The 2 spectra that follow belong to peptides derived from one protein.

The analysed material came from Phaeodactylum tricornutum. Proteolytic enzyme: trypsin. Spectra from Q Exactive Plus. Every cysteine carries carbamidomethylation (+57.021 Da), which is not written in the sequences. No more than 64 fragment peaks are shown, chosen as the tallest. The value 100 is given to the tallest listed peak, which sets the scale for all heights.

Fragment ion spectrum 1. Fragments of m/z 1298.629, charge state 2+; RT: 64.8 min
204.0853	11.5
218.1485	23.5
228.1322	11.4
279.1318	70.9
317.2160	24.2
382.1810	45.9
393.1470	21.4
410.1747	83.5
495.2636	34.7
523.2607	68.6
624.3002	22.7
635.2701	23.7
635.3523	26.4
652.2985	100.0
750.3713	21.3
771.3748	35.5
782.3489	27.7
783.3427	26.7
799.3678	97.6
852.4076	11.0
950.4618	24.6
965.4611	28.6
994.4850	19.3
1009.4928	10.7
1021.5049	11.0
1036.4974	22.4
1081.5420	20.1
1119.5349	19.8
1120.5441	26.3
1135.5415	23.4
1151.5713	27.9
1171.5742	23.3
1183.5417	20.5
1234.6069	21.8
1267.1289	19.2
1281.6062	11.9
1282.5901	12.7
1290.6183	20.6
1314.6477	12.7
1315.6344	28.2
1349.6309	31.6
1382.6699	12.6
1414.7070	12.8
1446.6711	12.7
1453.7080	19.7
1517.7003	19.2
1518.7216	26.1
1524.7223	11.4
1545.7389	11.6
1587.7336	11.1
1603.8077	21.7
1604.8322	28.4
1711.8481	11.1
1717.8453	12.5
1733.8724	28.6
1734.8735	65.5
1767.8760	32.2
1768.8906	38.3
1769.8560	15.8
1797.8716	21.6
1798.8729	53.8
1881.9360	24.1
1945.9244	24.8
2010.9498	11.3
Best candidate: NTGHLEFPLAAYVM(+15.99)AGSADNGFVAK
Estimated probability: 99%
Other possibilities: none close
Annotated peaks:
218.1485	y2
317.2160	y3
635.3523	y6
750.3713	y7
965.4611	y10
1036.4974	y11
1183.5417	y12
1282.5901	y13
1587.7336	y16
1797.8716	y18
410.1747	b4
523.2607	b5
652.2985	b6
799.3678	b7
1009.4928	b9
1151.5713	b11
1314.6477	b12
1119.5349	y12-64
1733.8724	y18-64
393.1470	b4-17
635.2701	b6-17
382.1810	a4
495.2636	a5
771.3748	a7
1120.5441	y12-64+i

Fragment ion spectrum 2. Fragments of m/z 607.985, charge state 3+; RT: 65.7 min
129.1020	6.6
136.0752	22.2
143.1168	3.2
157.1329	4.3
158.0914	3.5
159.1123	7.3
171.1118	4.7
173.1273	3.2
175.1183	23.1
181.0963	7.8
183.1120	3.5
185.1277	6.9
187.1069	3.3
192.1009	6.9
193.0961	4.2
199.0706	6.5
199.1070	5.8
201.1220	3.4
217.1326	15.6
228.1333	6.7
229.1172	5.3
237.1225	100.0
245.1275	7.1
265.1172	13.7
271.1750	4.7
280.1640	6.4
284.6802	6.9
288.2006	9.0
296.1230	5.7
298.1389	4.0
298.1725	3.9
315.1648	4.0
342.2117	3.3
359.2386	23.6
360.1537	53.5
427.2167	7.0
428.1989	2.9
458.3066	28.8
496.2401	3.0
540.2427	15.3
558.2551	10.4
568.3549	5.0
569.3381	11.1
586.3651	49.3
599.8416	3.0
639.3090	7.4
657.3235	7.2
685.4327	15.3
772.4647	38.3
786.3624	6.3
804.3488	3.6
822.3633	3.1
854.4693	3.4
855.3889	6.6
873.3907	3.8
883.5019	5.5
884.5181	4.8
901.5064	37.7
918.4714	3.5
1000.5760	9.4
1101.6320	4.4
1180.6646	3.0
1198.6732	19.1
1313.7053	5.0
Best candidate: TYPFDPTVESVQVALR
Estimated probability: 99%
Other possibilities: none close
Annotated peaks:
175.1183	y1
288.2006	y2
359.2386	y3
458.3066	y4
586.3651	y5
685.4327	y6
772.4647	y7
901.5064	y8
1000.5760	y9
1101.6320	y10
1198.6732	y11
599.8416	y11(2+)
1313.7053	y12
265.1172	b2
822.3633	b7
158.0914	y1-17
271.1750	y2-17
342.2117	y3-17
569.3381	y5-17
883.5019	y8-18
1180.6646	y11-18
804.3488	b7-18
237.1225	a2
143.1168	internal-VA-28
157.1329	internal-AL-28
159.1123	internal-SV-28
171.1118	internal-VA
173.1273	internal-TV-28
181.0963	internal-PT-18
183.1120	internal-TV-18
185.1277	internal-AL
187.1069	internal-SV
199.1070	internal-PT
201.1220	internal-TV
217.1326	internal-PF-28
228.1333	internal-VQ
229.1172	internal-VE
245.1275	internal-PF
280.1640	internal-PTV-18
298.1725	internal-PTV
315.1648	internal-SVQ
360.1537	internal-PFD
427.2167	internal-PTVE
558.2551	internal-PFDPT
657.3235	internal-PFDPTV
136.0752	imm Y

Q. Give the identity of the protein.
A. Uncharacterized protein (PTTT1_LOCUS37588, A0A8J9X4X0).

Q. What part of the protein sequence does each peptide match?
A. NTGHLEFPLAAYVMAGSADNGFVAK (116-140), TYPFDPTVESVQVALR (157-172).

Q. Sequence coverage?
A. 41 of its 262 residues (16%).